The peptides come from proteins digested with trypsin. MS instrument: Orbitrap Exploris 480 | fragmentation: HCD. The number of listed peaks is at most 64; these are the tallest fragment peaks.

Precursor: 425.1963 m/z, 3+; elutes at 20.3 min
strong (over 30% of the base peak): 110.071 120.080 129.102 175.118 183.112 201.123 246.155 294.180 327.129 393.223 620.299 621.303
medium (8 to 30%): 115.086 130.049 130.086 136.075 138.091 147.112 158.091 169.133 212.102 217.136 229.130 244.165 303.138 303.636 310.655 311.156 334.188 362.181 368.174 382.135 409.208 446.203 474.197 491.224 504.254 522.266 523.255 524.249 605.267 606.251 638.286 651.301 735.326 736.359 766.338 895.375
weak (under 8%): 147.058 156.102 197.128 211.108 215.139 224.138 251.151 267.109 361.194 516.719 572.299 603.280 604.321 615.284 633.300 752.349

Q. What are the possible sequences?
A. QLHEDEEFAR
Confidence: very strong, 99%
Other candidates: nothing close

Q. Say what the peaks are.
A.
110.07  imm. H
120.08  imm. F
158.09  y1-NH3+
175.12  y1+
224.14  b2-H2O+
229.13  y2-NH3+
246.16  y2+
251.15  int. LH
267.11  int. HE
303.14  b5-H2O++
361.19  b3-H2O+
362.18  b3-NH3+
382.14  int. HED
393.22  y3+
491.22  b4-NH3+
504.25  y4-H2O+
516.72  y8++
522.27  y4+
605.27  b5-H2O+
606.25  b5-NH3+
633.30  y5-H2O+
651.30  y5+
766.34  y6+
895.38  y7+

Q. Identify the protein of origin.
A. Replication factor C subunit 1 (RFC1, P35251), residues 218 to 227.

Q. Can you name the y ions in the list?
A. y1, y2, y3, y4, y5, y6, y7 and y8.

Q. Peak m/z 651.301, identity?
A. m/z 651.301 is due to y5+, that is, the last 5 residues (EEFAR), charge 1+.